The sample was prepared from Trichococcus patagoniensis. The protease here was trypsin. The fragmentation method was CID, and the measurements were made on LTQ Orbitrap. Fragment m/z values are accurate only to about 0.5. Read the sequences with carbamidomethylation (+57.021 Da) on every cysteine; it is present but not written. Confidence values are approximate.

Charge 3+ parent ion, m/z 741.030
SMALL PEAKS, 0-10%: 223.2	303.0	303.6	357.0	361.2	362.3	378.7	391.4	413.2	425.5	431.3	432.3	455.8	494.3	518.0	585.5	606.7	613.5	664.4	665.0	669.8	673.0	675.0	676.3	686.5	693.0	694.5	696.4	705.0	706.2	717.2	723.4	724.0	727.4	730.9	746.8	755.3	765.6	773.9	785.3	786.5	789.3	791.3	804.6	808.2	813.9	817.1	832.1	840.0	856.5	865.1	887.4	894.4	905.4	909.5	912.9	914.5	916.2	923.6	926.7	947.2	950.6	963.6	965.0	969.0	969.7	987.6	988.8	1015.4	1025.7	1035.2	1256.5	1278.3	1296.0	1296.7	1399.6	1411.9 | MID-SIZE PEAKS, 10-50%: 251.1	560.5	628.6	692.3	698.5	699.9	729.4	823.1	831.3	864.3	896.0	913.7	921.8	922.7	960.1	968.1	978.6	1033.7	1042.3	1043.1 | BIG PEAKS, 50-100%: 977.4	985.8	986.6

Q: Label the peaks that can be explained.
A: y3 +KRK 431.3, y4 +E 560.5, y6 +ND 789.3, y9^2 +NEH 585.5, y10 +S 1256.5, y10^2 628.6, y11^2 +A 664.4, y12^2 +A 699.9, y14^2 +VE 813.9, y15^2 +T 864.3, y16^2 +D 921.8, y17^2 +Q 985.8, y18^2 +I 1042.3, b2 +HI 251.1, b4 +QD 494.3, b6 +TV 694.5, b8 +EA 894.4, b14^2 773.9, b15^2 +D 831.3, b16^2 +E 896.0, b17^2 +K 960.1, b18^3 +R 692.3, y18-18^2 1033.7, b3-18 361.2, a2 223.2, y17-18^2 or y17-17^2 977.4, y3 13C 432.3

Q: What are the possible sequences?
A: HIQDTVEAASNEHNDEKRK
Confidence in the match: confident, 99%

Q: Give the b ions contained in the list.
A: b2, b4, b6, b8, b14, b15, b16, b17 and b18.

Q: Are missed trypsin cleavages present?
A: 2, located after K17 and R18.

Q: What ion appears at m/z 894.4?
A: Peak at m/z 894.4, assigned b8: the first 8 residues (HIQDTVEA), charge 1+.